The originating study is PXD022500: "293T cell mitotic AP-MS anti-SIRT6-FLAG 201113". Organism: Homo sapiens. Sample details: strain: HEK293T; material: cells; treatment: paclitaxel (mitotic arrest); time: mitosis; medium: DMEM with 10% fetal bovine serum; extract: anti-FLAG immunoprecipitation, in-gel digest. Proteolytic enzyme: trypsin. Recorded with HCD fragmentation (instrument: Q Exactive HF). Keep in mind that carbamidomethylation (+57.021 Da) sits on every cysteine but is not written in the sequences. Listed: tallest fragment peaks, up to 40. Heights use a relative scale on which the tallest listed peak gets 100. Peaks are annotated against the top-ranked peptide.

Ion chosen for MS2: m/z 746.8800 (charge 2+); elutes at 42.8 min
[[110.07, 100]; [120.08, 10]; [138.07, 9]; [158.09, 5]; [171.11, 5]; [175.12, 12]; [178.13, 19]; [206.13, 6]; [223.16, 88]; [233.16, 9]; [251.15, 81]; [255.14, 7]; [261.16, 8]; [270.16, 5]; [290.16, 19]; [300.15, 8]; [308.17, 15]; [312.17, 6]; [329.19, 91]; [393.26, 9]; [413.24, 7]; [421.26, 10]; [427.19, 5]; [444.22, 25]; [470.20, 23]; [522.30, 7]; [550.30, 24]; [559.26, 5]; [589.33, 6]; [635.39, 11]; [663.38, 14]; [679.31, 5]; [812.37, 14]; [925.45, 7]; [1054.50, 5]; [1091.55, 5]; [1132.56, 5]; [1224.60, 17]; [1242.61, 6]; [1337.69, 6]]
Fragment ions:
  175.12 y(1) +R
  329.19 y(3) +GP
  444.22 y(4) +D
  1242.61 y(11)
  251.15 b(2) +HL
  308.17 b(3) +G
  421.26 b(4) +L
  550.30 b(5) +E
  663.38 b(6) +I
  158.09 y(1)-NH3
  255.14 y(2)-NH3
  312.17 y(3)-NH3
  427.19 y(4)-NH3
  812.37 y(7)-H2O
  925.45 y(8)-H2O
  1054.50 y(9)-H2O
  1224.60 y(11)-H2O
  1337.69 y(12)-H2O
  290.16 b(3)-H2O
  223.16 a(2)
  393.26 a(4)
  522.30 a(5)
  635.39 a(6)
  171.11 internal LG
  300.15 internal GLE
  413.24 internal LGLE
  110.07 H immonium
Peptide call: HLGLEIPAW(+31.99)DGPR
Certainty: 85%
PTMs: dioxidation on W9; Calculated mass: 1491.7470 Da; Error: -1.1 ppm; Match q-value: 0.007; Protein match: NAD-dependent protein deacylase sirtuin-6 (SIRT6, Q8N6T7); Position in protein: 268-280; Observed mass: 1491.745 Da